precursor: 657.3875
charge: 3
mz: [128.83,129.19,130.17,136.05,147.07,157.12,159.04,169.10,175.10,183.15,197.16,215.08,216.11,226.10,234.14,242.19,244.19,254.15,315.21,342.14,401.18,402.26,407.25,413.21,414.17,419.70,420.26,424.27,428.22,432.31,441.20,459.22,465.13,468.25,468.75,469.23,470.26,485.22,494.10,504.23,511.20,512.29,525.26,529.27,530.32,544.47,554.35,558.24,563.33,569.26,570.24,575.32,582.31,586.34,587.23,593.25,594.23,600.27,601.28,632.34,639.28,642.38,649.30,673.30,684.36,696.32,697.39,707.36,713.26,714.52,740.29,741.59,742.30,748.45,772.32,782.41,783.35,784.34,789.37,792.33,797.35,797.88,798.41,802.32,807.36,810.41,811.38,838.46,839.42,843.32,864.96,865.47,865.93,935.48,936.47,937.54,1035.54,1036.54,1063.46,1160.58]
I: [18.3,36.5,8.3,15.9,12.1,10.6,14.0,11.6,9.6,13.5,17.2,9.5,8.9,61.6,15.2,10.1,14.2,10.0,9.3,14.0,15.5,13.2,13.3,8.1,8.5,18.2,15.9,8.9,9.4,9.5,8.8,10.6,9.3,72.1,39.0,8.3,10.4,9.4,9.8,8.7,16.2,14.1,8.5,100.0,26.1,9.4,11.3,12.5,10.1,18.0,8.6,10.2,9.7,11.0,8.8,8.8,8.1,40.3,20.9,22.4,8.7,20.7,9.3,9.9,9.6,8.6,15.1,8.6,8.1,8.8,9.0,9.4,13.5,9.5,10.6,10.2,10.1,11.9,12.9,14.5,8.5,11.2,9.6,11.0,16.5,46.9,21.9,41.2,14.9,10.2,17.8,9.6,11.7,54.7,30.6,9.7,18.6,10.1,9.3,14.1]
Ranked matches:
* KLWGDPLPKPPVLPPTSK (99%)
Modifications: none | Elemental formula: C95H152N22O23 | Precursor error: +0.3 ppm | Matched intensity: 42% | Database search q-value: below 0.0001 | From protein: Lysozyme (Tery_4180, Q10X39) | Observed mass: 1969.141 Da | Stretches of unproven order: K1-L2, P8-K9, P11-V12, P15-T16
Ion assignments: y1+ 147.07 | Imm-W 159.04 | y2+ 234.14 | b2+ 242.19 | y4-H2O+ 414.17 | b3+ 428.22 | y4+ 432.31 | y9++ 468.25 | b4+ 485.22 | y5+ 529.27 | y5+ iso1 530.32 | b5-H2O+ 582.31 | b5+ 600.27 | b5+ iso1 601.28 | y6+ 642.38 | b6+ 697.39 | b7+ 810.41 | b7+ iso1 811.38 | y8+ 838.46 | y8+ iso1 839.42 | y16++ 864.96 | y9+ 935.48 | y9+ iso1 936.47 | b9+ 1035.54 | b9+ iso1 1036.54 | y11+ 1160.58

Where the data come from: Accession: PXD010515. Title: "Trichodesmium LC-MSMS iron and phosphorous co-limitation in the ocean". Sample organism: Trichodesmium erythraeum IMS101. Experimental condition: strain: IMS101. Digestion of the proteins employed trypsin. Acquisition instrument: Orbitrap Fusion. MS2 resolution: low (0.5 m/z tolerance).